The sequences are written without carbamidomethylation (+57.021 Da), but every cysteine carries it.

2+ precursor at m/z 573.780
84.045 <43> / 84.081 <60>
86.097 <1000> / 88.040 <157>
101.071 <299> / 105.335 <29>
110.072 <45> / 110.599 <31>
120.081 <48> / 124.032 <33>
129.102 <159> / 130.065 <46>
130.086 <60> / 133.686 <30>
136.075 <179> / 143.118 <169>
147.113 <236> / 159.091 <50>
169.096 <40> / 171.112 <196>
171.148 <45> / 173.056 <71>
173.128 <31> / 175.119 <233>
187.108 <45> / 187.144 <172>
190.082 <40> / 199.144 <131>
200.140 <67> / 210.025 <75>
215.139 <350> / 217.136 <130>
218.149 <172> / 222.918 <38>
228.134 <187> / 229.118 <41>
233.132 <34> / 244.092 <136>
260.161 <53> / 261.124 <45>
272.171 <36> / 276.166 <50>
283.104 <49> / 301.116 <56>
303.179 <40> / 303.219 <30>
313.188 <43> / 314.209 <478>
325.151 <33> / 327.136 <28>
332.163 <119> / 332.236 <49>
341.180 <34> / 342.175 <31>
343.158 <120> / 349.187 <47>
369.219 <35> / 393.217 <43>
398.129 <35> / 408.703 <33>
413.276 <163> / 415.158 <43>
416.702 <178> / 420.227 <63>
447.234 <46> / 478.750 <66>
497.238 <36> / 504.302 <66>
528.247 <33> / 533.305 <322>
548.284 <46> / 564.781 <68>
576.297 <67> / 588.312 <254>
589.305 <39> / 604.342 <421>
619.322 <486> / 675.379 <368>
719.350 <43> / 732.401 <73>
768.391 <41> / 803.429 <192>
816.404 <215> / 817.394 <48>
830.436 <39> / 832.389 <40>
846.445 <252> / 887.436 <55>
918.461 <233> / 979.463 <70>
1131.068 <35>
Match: DGQNLAQAMAK, very high
Monoisotopic mass: 1145.5499 Da; Bonds covered: 9 of 10; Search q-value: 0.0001; From protein: Isoaspartyl peptidase/L-asparaginase (sll0422, P74383); Residues: 243-253; Measured neutral mass: 1145.545 Da
Ion assignments: {"immonium Q-17": 84.045, "immonium K-17": 84.081, "immonium L/I": 86.097, "a1": 88.040, "immonium Q": 101.071, "y1-18": 129.102, "y1-17": 130.086, "y1": 147.113, "b2": 173.056, "y2-18": 200.140, "y2": 218.149, "b3-18": 283.104, "b3": 301.116, "int LAQ": 313.188, "y3-17": 332.163, "y3": 349.187, "b4-17": 398.129, "b4": 415.158, "y4": 420.227, "b5": 528.247, "y5": 548.284, "precursor-18^2": 564.781, "y6": 619.322, "y7": 732.401, "y8": 846.445}

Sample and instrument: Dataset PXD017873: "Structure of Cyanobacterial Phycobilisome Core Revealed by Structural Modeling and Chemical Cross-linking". In terms of species, the sample is from Synechocystis sp. PCC 6803 substr. GT-S. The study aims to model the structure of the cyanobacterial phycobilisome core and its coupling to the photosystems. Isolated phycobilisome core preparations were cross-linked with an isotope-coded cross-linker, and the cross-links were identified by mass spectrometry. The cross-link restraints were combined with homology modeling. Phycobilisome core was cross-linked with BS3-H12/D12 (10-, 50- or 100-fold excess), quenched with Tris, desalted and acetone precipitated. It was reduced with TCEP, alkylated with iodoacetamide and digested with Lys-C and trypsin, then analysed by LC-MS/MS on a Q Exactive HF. Experimental condition: treatment: BS3 chemical cross-linking. The protease used was trypsin. Which instrument? Q Exactive HF.